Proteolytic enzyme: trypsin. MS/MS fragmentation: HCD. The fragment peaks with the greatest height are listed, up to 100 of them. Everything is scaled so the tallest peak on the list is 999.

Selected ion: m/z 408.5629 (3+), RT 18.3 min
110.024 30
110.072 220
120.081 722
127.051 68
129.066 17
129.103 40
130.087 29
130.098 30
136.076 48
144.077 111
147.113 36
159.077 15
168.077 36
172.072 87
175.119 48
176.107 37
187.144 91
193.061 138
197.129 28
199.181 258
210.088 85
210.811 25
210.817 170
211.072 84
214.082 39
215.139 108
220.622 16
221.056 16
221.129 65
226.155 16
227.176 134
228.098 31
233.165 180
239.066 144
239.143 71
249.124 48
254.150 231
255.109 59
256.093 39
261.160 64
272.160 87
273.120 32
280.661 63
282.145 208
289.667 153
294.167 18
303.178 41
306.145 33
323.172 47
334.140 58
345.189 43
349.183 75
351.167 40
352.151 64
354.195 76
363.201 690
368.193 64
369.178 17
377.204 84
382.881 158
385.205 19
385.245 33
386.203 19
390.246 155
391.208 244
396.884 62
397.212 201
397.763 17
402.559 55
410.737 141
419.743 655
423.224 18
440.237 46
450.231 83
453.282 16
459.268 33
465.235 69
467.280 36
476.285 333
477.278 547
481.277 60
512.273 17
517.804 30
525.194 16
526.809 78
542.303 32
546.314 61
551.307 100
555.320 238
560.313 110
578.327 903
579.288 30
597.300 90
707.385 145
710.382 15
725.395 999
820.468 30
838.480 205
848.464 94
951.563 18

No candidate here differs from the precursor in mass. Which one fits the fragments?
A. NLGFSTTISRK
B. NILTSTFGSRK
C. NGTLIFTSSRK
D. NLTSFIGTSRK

C - NGTLIFTSSRK.

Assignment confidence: 0.99
Assignments: 147.11: y1, 390.25: y3, 477.28: y4, 239.14: y4^2, 578.33: y5, 289.67: y5^2, 725.40: y6, 363.20: y6^2, 838.48: y7, 419.74: y7^2, 951.56: y8, 476.29: y8^2, 526.81: y9^2, 555.32: y10^2, 172.07: b2, 273.12: b3, 386.20: b4, 129.10: y1-18, 130.09: y1-17, 459.27: y4-18, 560.31: y5-18, 280.66: y5-18^2, 707.39: y6-18, 354.20: y6-18^2, 820.47: y7-18, 410.74: y7-18^2, 467.28: y8-18^2, 517.80: y9-18^2, 546.31: y10-18^2, 255.11: b3-18, 256.09: b3-17, 368.19: b4-18, 369.18: b4-17, 481.28: b5-18, 144.08: a2, 402.56: precursor-18^3, 159.08: internal GT, 187.14: internal TL-28, 197.13: internal TL-18, 199.18: internal LI-28, 215.14: internal TL, 221.13: internal FT-28, 227.18: internal LI, 233.17: internal IF-28, 249.12: internal FT, 254.15: internal GTL-18, 261.16: internal IF, 272.16: internal GTL, 385.25: internal GTLI, 120.08: Imm-F